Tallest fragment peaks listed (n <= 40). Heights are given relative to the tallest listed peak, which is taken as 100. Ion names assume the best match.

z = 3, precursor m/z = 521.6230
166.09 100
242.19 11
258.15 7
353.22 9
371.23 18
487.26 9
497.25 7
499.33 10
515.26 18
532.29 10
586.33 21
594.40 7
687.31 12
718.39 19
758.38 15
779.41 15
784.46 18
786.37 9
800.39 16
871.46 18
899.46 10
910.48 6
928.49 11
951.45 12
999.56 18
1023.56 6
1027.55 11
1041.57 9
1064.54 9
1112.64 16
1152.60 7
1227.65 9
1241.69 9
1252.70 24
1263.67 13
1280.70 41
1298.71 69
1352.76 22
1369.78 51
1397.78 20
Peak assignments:
* 166.09 = y1
* 779.41 = y7
* 951.45 = y9
* 1064.54 = y10
* 258.15 = b2
* 371.23 = b3
* 499.33 = b4
* 784.46 = b7
* 1298.71 = b12
* 1397.78 = b13
* 353.22 = b3-H2O
* 594.40 = b5-H2O
* 1280.70 = b12-H2O
* 1369.78 = a13
* 242.19 = IK internal
Match: KEIKLGDVRDGSVF 99%
Modifications: none
Formula: C69H115N19O22
Calculated monoisotopic mass: 1561.8464 Da
Share of listed intensity explained: 55%
Bonds covered: 7 of 13
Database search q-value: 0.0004
Protein: Multifunctional fusion protein (alh-6, G5EC31)
Taxon: Caenorhabditis elegans
Observed mass: 1561.847 Da
Termini: one end was not made by the enzyme

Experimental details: Sampled organism(s): Caenorhabditis elegans. Recorded for this sample: strain: syp-4::ha(ie29); gfp::cosa-1(meIs8); genotype: HA-tagged SYP-4, GFP-tagged COSA-1; material: meiotic nuclei from germline; time: young adult (48 hours after L1); medium: peptone-enriched nematode growth medium with E. coli OP50; treatment: bait: anti-HA antibody (SYP-4::HA); extract: anti-HA immunoprecipitation, in-gel digestion. Proteins were proteolysed with chymotrypsin.